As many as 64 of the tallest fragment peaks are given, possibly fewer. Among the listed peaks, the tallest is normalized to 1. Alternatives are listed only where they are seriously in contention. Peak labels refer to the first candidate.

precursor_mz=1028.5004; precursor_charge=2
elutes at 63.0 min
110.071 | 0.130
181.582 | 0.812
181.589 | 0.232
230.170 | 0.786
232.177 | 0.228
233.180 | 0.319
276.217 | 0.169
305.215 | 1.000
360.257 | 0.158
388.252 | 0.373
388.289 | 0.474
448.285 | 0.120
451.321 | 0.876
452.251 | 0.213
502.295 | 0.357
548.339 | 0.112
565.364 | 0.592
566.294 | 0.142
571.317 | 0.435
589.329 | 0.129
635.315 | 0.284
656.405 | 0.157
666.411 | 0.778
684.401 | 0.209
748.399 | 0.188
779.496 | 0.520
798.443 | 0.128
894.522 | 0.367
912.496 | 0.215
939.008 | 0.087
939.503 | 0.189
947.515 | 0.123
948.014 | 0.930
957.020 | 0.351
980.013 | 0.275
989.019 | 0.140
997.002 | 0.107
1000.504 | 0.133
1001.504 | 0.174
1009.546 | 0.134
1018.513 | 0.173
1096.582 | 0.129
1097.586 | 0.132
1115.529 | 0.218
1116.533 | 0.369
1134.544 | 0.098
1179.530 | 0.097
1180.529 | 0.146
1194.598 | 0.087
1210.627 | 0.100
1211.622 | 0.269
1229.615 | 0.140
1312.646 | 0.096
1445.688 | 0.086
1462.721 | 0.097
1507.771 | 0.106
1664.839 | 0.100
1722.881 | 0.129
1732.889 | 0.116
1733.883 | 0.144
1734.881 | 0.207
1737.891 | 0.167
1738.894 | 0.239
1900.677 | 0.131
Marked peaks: 451.321 y1+ +K[+304.2071] | 565.364 y2+ +N | 666.411 y3+ +T | 779.496 y4+ +I | 894.522 y5+ +D | 1009.546 y6+ +D | 1096.582 y7+ +S | 1210.627 y8+ +N | 452.251 b1+ +[+304.2071]-M[+15.9949] | 566.294 b2+ +N | 548.339 y2-NH3+ | 502.295 b2-CH4SO+ | 635.315 b3-H3PO4+ | 748.399 b4-H3PO4+ | 1179.530 b8-H3PO4+ | 305.215 whole tag | 1097.586 y7+ isotope
Suggested sequence: [+304.2071]-M[+15.9949]NS[+79.9663]INSDDITNK[+304.2071]
Confidence in the match: near certain, 99%
Monoisotopic mass: 2054.9841 Da
Explained intensity: 36%
Protein: Uncharacterized protein (PF3D7_1221300, Q8I5K0)
Species: Plasmodium falciparum

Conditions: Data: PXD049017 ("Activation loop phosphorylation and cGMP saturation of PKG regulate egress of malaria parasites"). The origin of the sample is Plasmodium falciparum 3D7. The sample: strain: 3D7; material: schizonts; treatment: compound 2 for 2 h then washout for 15 min; extract: phosphopeptides (SMOAC TiO2 and Fe-NTA), high pH reversed-phase fraction; tmt mix: PKG-GFP control, pkg T695A and pkg T695E lines (rapamycin treated), 3 biological x 2 technical replicates; fraction: 4. Protease: trypsin. Spectra were recorded on Orbitrap Eclipse using HCD fragmentation.